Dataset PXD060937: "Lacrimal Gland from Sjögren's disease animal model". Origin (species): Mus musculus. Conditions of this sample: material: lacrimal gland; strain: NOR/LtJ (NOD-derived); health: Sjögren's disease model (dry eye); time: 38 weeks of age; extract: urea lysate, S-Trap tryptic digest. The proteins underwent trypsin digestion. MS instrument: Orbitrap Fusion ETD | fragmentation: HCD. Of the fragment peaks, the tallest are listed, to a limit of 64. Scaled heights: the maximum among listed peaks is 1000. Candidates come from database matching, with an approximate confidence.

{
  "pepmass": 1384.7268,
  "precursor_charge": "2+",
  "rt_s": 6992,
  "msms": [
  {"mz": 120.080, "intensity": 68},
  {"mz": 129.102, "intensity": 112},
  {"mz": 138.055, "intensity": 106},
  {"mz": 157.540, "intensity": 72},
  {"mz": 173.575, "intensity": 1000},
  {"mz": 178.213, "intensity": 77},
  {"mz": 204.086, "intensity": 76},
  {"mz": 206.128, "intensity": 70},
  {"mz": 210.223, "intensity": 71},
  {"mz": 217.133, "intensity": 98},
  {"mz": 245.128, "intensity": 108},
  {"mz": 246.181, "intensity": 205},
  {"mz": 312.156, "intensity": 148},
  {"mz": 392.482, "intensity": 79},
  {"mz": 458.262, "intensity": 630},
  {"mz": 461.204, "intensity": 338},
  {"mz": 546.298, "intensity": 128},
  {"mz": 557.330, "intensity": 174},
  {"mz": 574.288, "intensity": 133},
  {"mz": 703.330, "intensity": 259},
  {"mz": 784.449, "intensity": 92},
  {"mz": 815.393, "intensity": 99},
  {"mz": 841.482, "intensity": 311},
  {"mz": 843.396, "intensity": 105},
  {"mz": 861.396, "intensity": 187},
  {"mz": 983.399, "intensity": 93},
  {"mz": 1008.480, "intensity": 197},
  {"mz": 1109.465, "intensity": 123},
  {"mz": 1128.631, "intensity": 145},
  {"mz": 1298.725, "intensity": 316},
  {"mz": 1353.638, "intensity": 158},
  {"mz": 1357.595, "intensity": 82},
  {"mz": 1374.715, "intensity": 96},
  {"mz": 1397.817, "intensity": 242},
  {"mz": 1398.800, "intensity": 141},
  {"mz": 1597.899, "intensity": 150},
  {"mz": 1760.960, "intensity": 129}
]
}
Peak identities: 120.080: immonium F; 129.102: y1-H2O; 217.133: a2; 245.128: b2; 246.181: y2; 312.156: VPD internal; 458.262: y4; 461.204: b4; 557.330: y5; 574.288: b5; 703.330: b6; 784.449: y7; 841.482: y8; 843.396: b8-H2O; 861.396: b8; 1008.480: b9; 1128.631: y11; 1298.725: y13; 1353.638: b12-H2O; 1397.817: y14; 1597.899: y16; 1760.960: y17
Ranked matches:
* PFTDLESAFYSIVGLSSLGVQVPDVK | high
Chemical formula: C128H198N28O40 | Intensity explained: 65% | Bond coverage: 15 of 25 | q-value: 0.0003 | Taxon: Mus musculus | Precursor neutral mass: 2767.439 Da